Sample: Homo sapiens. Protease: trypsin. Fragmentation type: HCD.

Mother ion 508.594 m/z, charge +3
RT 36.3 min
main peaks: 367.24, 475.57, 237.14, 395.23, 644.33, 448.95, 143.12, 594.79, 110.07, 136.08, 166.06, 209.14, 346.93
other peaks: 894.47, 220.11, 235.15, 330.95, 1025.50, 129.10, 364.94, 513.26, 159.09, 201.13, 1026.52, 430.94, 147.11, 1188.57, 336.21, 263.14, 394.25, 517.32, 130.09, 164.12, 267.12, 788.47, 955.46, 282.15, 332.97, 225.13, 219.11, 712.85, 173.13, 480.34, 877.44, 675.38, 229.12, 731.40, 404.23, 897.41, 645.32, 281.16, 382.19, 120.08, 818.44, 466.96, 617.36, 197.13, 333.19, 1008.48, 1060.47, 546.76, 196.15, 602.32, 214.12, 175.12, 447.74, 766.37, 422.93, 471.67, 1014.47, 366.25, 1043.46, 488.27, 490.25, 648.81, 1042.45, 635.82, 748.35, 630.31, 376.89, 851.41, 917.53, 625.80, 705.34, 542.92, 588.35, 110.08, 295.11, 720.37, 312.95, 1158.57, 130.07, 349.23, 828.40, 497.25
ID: VHVYMYNRQWK
Probability correct: 99%
Other possibilities: none
PTMs: none
Elemental formula: C71H102N20O16S
Intensity explained: 41%
Protein's organism: Homo sapiens
Matched peaks:
| m/z | ion |
|---|---|
| 147.11 | y(1) +K |
| 333.19 | y(2) +W |
| 617.36 | y(4) +RQ |
| 731.40 | y(5) +N |
| 894.47 | y(6) +Y |
| 447.74 | y(6)++ |
| 1025.50 | y(7) +M |
| 513.26 | y(7)++ |
| 1188.57 | y(8) +Y |
| 594.79 | y(8)++ |
| 644.33 | y(9)++ +V |
| 712.85 | y(10)++ +H |
| 475.57 | y(10)+++ |
| 237.14 | b(2) +VH |
| 336.21 | b(3) +V |
| 630.31 | b(5) +YM |
| 129.10 | y(1)-H2O |
| 130.09 | y(1)-NH3 |
| 877.44 | y(6)-NH3 |
| 1008.48 | y(7)-NH3 |
| 635.82 | y(9)-NH3++ |
| 209.14 | a(2) |
| 602.32 | a(5) |
| 110.07 | H immonium |
| 136.08 | Y immonium |
| 159.09 | W immonium |